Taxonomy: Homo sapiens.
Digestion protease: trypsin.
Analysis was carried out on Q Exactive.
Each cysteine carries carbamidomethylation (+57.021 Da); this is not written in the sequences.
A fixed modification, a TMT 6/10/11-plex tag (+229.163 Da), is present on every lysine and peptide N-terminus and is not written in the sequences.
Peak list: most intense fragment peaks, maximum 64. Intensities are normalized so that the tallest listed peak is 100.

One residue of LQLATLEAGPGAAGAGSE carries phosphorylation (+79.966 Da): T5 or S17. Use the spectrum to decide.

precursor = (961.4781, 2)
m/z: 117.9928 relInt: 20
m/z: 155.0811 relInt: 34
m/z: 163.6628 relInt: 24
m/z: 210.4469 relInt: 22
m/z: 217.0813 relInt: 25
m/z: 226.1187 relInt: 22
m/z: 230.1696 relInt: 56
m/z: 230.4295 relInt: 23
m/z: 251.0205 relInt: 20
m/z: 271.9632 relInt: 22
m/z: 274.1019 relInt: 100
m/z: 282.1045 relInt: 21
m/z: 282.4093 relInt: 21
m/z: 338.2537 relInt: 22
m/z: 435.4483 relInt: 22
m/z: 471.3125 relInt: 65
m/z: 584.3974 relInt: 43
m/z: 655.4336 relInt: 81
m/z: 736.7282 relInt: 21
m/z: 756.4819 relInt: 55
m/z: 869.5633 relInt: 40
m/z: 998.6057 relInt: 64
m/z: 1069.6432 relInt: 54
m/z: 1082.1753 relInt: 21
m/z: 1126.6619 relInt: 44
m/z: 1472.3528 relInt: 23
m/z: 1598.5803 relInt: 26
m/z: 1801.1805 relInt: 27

The peptide is LQLATLEAGPGAAGAGS(+79.97)E; the site is S17. With the modification on S17 there is a fit to b5 at 756.4819, b7 at 998.6057 and b8 at 1069.6432; with it on T5 there is not.

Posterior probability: 0.99
Peak assignments:
* 471.3125 = b2
* 584.3974 = b3
* 655.4336 = b4
* 756.4819 = b5
* 869.5633 = b6
* 998.6057 = b7
* 1069.6432 = b8
* 1126.6619 = b9
* 217.0813 = y2-H3PO4
* 274.1019 = y3-H3PO4
* 155.0811 = int(GP)
* 226.1187 = int(AGP)
* 230.1696 = cleaved tag